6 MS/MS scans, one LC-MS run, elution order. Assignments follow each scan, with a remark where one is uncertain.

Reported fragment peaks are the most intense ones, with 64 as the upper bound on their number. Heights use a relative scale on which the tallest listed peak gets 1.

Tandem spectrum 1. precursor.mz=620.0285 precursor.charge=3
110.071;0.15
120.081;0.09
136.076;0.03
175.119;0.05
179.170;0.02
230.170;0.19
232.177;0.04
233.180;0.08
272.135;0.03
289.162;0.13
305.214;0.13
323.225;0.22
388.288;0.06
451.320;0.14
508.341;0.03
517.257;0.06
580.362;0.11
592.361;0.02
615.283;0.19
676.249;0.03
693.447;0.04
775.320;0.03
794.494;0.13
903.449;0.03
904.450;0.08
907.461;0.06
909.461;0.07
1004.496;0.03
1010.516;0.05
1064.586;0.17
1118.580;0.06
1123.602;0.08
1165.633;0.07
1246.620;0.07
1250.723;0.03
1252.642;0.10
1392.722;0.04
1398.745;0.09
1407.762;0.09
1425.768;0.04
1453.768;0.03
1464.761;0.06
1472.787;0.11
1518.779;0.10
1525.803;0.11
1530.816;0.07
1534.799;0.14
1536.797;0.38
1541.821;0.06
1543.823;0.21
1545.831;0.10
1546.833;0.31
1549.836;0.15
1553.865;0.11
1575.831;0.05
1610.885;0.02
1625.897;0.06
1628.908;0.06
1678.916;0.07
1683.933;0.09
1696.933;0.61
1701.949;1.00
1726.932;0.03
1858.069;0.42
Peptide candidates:
#1 [TMTpro]-D[Dehydrated]DK[TMTpro]DTIEK[TMTpro], speculative, 20%
#2 [TMTpro]-DD[Dehydrated]K[TMTpro]DTIEK[TMTpro], speculative, 20%
The doubt is over which residue is modified.
Assigned peaks for the first candidate: 451.32 y1; 580.36 y2; 693.45 y3; 794.49 y4; 517.26 b2; 1064.59 b4; 1165.63 b5; 1407.76 b7; 1858.07 precursor; 305.21 whole tag

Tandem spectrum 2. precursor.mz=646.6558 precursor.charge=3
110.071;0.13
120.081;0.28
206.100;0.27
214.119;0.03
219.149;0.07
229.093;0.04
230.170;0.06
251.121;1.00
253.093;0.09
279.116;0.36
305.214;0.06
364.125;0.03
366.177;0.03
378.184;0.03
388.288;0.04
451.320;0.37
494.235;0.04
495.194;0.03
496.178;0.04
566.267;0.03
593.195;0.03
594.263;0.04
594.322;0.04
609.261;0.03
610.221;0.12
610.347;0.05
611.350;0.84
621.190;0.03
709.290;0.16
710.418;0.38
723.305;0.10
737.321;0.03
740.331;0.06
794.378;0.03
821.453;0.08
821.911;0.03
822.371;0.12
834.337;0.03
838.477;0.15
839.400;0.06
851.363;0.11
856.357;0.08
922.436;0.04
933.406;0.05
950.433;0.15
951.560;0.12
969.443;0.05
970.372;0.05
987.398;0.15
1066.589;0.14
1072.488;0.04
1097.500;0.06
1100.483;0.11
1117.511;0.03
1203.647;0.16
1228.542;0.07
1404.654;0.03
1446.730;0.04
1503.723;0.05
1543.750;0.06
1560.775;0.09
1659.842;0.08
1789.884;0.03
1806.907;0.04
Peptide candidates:
#1 MFVNNEHDLQVC[Carbamidomethyl]K[TMTpro], firm, 99%
Modified residues: carbamidomethylation on C12 and a TMTpro tag on K13
Protein: AP2-associated protein kinase 1 (Aak1, P0C1X8)
Protein's organism: Rattus norvegicus
Assigned peaks: 451.32 y1; 611.35 y2; 710.42 y3; 838.48 y4; 951.56 y5; 1066.59 y6; 1203.65 y7; 1446.73 y9; 1560.78 y10; 1659.84 y11; 1806.91 y12; 279.12 b2; 378.18 b3; 987.40 b8; 1100.48 b9; 1228.54 b10; 594.32 y2-NH3; 821.45 y4-NH3; 1543.75 y10-NH3; 821.91 y11-NH3(2+); 1789.88 y12-NH3; 970.37 b8-NH3; 251.12 a2; 1072.49 a9; 214.12 int(VN); 229.09 int(NN); 253.09 int(HD); 366.18 int(HDL); 494.24 int(HDLQ); 495.19 int(NNEH); 496.18 int(NEHD); 110.07 imm H; 120.08 imm F; 305.21 whole tag

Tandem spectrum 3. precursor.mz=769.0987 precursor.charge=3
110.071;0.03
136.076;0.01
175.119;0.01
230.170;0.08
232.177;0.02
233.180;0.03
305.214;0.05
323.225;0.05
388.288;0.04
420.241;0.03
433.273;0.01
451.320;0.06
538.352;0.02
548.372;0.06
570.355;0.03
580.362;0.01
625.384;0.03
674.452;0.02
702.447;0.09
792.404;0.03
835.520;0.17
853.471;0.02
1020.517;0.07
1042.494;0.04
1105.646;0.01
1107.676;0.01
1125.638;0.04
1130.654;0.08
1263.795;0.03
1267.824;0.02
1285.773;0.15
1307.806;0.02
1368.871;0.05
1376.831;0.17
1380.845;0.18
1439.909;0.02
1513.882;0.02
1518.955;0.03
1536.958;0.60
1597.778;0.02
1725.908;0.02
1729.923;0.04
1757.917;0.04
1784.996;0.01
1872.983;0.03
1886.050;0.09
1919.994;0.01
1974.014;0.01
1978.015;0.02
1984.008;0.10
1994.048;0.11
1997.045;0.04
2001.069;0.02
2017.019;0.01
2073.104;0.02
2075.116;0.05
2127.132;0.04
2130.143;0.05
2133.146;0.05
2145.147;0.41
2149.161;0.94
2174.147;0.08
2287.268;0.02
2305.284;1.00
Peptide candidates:
#1 [TMTpro]-DTAAELDK[TMTpro]GPEPK[TMTpro] with a sodium ion in place of a proton (+21.982 Da) (unlocalised), tentative, 40%
Assigned peaks: 451.32 y1; 548.37 y2; 853.47 y5; 1285.77 y6; 1513.88 y8; 1785.00 y11; 1886.05 y12; 420.24 b1; 792.40 b5; 1020.52 b7; 1757.92 b11; 1729.92 a11; 2305.28 precursor; 305.21 whole tag

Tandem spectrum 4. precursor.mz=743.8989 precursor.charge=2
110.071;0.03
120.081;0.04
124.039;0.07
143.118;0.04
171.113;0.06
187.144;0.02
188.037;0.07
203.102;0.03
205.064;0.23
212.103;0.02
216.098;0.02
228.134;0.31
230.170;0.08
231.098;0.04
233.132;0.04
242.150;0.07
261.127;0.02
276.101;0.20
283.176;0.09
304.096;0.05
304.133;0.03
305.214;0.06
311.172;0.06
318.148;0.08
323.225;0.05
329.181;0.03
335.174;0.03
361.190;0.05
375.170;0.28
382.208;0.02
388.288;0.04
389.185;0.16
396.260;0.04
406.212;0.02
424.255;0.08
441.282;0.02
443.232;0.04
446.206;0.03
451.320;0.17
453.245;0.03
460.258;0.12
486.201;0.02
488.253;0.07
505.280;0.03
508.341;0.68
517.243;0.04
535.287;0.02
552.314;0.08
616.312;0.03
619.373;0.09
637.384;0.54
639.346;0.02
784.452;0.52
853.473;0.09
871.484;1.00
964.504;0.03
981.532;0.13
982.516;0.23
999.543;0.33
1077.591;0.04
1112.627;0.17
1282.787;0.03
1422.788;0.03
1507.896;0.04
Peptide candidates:
#1 VAGM[Oxidation]LQSFEGK[TMTpro], firm, 99%
Modified residues: oxidation on M4 and a TMTpro tag on K11
Protein: NADH-ubiquinone oxidoreductase 75 kDa subunit, mitochondrial (Ndufs1, Q66HF1)
Protein's organism: Rattus norvegicus
Assigned peaks: 451.32 y1; 508.34 y2; 637.38 y3; 784.45 y4; 871.48 y5; 999.54 y6; 1112.63 y7; 171.11 b2; 228.13 b3; 375.17 b4; 488.25 b5; 616.31 b6; 619.37 y3-H2O; 853.47 y5-H2O; 981.53 y6-H2O; 982.52 y6-NH3; 311.17 b4-CH4SO; 424.26 b5-CH4SO; 552.31 b6-CH4SO; 639.35 b7-CH4SO; 143.12 a2; 460.26 a5; 205.06 int(GM[Oxidation]); 216.10 int(QS); 233.13 int(M[Oxidation]L-CO); 242.15 int(LQ); 261.13 int(M[Oxidation]L); 276.10 int(AGM[Oxidation]); 318.15 int(GM[Oxidation]L); 329.18 int(LQS); 389.19 int(M[Oxidation]LQ); 446.21 int(GM[Oxidation]LQ); 120.08 imm F; 305.21 whole tag

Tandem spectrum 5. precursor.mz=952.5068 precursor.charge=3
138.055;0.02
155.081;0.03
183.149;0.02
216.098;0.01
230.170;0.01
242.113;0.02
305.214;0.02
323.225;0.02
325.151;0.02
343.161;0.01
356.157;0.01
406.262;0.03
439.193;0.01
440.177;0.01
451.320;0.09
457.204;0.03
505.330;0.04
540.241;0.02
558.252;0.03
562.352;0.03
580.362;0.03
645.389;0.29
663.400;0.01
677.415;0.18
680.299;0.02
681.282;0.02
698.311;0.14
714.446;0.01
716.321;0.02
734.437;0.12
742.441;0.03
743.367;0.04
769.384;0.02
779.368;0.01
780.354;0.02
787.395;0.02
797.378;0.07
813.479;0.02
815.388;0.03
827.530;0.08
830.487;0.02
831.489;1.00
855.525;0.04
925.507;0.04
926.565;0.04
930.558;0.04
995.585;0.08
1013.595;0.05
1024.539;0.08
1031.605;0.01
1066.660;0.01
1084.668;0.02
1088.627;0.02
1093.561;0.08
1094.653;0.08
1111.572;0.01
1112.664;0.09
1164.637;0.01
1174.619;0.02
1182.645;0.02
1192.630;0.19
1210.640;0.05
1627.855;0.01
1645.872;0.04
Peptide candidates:
#1 [TMTpro]-TVGT[Phospho]PIASVPGSTNTGTVPGPEK[TMTpro], firm, 98%
Modified residues: a TMTpro tag on the N-terminus, phosphorylation on T4 and a TMTpro tag on K23
Protein: 26S proteasome non-ATPase regulatory subunit 1 (Psmd1, O88761)
Protein's organism: Rattus norvegicus
Assigned peaks: 451.32 y1; 580.36 y2; 677.42 y3; 734.44 y4; 831.49 y5; 930.56 y6; 1031.61 y7; 1088.63 y8; 1645.87 y14; 406.26 b1; 505.33 b2; 562.35 b3; 743.37 b4; 1024.54 b7; 1111.57 b8; 1210.64 b9; 813.48 y5-H2O; 1627.86 y14-H2O; 645.39 b4-H3PO4; 742.44 b5-H3PO4; 855.53 b6-H3PO4; 926.57 b7-H3PO4; 1013.60 b8-H3PO4; 1093.56 b8-H2O; 1112.66 b9-H3PO4; 1192.63 b9-H2O; 1182.65 a9; 155.08 int(PG); 216.10 int(TN); 242.11 int(PGS); 343.16 int(PGST); 457.20 int(PGSTN); 558.25 int(PGSTNT); 305.21 whole tag

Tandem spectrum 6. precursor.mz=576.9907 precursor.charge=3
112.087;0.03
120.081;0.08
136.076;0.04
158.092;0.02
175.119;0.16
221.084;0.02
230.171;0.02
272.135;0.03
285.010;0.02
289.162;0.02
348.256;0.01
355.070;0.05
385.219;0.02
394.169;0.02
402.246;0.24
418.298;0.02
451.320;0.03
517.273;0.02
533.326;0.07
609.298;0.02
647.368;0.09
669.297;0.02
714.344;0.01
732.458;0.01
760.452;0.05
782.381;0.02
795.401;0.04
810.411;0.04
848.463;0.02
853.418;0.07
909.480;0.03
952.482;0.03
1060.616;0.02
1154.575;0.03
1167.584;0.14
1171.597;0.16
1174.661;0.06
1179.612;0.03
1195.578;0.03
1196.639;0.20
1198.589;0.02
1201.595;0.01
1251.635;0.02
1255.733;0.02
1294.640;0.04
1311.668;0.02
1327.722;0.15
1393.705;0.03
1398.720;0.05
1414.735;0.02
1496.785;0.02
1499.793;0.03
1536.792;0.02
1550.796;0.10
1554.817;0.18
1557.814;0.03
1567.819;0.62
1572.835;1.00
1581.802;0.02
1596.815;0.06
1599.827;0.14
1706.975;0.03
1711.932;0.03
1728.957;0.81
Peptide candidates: no reliable match

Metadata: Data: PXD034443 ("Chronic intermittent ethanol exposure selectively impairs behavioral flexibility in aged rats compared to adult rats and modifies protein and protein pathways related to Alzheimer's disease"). The sample derives from Rattus norvegicus. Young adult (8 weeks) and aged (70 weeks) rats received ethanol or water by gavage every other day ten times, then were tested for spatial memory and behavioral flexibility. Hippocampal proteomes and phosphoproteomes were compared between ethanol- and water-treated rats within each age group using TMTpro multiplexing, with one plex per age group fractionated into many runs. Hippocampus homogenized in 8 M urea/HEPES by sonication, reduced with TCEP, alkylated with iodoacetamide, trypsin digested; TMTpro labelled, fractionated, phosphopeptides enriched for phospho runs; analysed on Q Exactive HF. Sample conditions: material: hippocampus; time: young adult (8 weeks old at start); tmt mix: ethanol gavage and water gavage rats; fraction: 19. The enzyme used for digestion was trypsin. For these measurements the instrument was Q Exactive HF.